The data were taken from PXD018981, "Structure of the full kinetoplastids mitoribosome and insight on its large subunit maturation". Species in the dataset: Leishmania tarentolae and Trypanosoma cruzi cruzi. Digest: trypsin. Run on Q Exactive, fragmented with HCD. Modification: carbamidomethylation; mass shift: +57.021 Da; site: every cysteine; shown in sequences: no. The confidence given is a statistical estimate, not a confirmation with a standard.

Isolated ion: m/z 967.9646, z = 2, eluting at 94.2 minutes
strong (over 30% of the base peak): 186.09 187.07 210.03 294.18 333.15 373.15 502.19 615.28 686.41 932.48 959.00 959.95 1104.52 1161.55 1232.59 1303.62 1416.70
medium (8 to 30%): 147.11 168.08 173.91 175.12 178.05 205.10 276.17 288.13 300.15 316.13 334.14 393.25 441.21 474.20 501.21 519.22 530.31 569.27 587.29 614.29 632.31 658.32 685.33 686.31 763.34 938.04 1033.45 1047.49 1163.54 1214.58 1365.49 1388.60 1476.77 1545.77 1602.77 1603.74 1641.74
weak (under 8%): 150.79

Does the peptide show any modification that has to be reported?
None to report.

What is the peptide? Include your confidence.
QGFGELAAGGDMDRHVFK (very strong)

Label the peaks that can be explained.
147.11: y1, 294.18: y2, 393.25: y3, 530.31: y4, 686.41: y5, 932.48: y7, 1047.49: y8, 1104.52: y9, 1161.55: y10, 1232.59: y11, 1303.62: y12, 1416.70: y13, 1545.77: y14, 1602.77: y15, 186.09: b2, 333.15: b3, 519.22: b5, 632.31: b6, 1641.74: b16, 276.17: y2-H2O, 1214.58: y11-H2O, 168.08: b2-H2O, 316.13: b3-NH3, 373.15: b4-NH3, 501.21: b5-H2O, 502.19: b5-NH3, 614.29: b6-H2O, 615.28: b6-NH3, 685.33: b7-H2O, 686.31: b7-NH3, 1388.60: b14-NH3, 763.34: b15-NH3^2, 187.07: GE internal, 205.10: GF internal, 300.15: GEL internal, 334.14: FGE internal

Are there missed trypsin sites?
Missed after R14; count 1.

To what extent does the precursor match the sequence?
+2.2 ppm, based on a calculated m/z of 967.9625.